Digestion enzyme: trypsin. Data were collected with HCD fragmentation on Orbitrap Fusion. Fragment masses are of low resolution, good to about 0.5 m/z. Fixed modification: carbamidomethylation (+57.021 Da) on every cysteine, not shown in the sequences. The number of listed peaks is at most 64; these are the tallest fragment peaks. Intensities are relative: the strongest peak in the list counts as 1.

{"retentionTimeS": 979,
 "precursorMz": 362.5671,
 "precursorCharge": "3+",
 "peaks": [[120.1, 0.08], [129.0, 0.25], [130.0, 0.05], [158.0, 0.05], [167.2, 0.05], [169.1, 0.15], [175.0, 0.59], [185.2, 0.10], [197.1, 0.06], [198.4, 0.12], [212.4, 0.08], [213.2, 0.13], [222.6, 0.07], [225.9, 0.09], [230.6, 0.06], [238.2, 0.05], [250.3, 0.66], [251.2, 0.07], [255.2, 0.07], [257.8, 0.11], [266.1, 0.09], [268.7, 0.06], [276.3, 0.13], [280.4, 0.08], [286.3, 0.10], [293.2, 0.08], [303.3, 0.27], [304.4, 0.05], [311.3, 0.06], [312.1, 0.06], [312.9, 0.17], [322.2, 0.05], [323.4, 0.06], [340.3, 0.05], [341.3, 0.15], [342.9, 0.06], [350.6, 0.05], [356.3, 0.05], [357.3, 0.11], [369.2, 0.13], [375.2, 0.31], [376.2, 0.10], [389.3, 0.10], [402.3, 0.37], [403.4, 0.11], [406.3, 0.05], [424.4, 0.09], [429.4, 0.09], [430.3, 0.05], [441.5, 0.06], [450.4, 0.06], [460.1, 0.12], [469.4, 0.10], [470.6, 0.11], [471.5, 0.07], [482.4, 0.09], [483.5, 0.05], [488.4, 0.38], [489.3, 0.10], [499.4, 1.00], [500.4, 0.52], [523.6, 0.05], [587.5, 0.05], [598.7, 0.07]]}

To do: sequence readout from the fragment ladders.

The 3+ precursor ion, m/z 362.5671, has neutral mass 1084.679 Da.

From the C-terminus, the y series, with water plus one proton (19.018) as its origin:
y1 175.0: +156.0 = R
y2 303.3: +128.3 = K/Q
y3 402.3: +99.0 = V
y4 499.4: +97.1 = P
Gap between the last y ion and the whole peptide (MH+): 586.3 = a stretch of undetermined residues

We read the b series from the N-terminus, starting from a proton (1.007):
b2 276.3: +275.3 = perhaps C(+57.02) + D, or F + K/Q, or K/Q + M(+15.99) (order unknown)
b3 375.2: +98.9 = V
b4 488.4: +113.2 = L/I
b5 587.5: +99.1 = V

That gives <275.3>VLVPV(K/Q)R; these steps do not settle the rest. Leu and Ile weigh the same, so both are written L.

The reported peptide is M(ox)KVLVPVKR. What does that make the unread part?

275.3 Da is M(ox)K, whose residues add up to 275.130.
Peptide mass: 1084.679 Da (calculated).

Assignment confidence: 99%
Fragment ions: a1 120.1, y1 175.0, y4^2 250.3, b2 276.3, y2-17 286.3, y2 303.3, y6^2 356.3, b3-18 357.3, b3 375.2, b3 M+1 376.2, y3 402.3, y3 M+1 403.4, b4 488.4, b4 M+1 489.3, y4 499.4, b5 587.5